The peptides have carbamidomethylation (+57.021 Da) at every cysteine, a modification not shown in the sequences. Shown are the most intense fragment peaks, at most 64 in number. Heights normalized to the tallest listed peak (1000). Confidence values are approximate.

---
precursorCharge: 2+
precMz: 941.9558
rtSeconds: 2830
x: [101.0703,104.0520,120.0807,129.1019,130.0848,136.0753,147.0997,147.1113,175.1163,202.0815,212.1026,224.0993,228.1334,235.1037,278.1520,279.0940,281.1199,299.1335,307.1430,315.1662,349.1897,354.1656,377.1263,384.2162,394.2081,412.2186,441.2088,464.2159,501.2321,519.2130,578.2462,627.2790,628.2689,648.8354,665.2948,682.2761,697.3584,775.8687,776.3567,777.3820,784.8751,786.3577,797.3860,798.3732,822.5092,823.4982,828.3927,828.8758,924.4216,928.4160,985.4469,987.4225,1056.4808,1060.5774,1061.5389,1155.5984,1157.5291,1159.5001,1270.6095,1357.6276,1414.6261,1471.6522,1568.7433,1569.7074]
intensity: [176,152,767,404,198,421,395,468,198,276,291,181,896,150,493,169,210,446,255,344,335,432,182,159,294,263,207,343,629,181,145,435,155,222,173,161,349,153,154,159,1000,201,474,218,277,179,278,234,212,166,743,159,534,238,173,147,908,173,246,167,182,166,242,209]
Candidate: INSPGGSITAGMGIYDAMK - near certain, 99%
Molecular formula: C80H131N21O27S2
Calculated monoisotopic mass: 1881.8965 Da
Precursor error: +0.3 ppm
Bond coverage: 14 of 18
Precursor neutral mass: 1881.897 Da
Cleavage: one end was not made by the enzyme
Residues whose order the peaks leave open: I1-N2, G5-S7, G13-I14
Interpreted peaks: 147.1113 = y1; 278.1520 = y2; 349.1897 = y3; 464.2159 = y4; 627.2790 = y5; 797.3860 = y7; 928.4160 = y8; 985.4469 = y9; 1056.4808 = y10; 1157.5291 = y11; 1270.6095 = y12; 1568.7433 = y16; 784.8751 = y16(2+); 828.3927 = y17(2+); 228.1334 = b2; 315.1662 = b3; 412.2186 = b4; 129.1019 = y1-H2O; 130.0848 = y1-NH3; 775.8687 = y16-H2O(2+); 776.3567 = y16-NH3(2+); 394.2081 = b4-H2O; 202.0815 = internal-NS; 212.1026 = internal-PGG; 299.1335 = internal-NSP; 104.0520 = imm(M); 136.0753 = imm(Y)

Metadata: organism=Arabidopsis thaliana. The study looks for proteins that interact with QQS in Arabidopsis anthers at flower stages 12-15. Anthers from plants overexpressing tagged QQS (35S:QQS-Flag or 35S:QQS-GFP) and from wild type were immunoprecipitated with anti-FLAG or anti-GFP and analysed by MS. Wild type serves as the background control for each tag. Sample details: material: anthers; time: flower stage 12-15; genotype: QQS overexpression (35S:QQS-GFP); extract: anti-GFP immunoprecipitation. Digestion of the proteins employed trypsin. For these measurements the instrument was LTQ and fragmentation was done by HCD.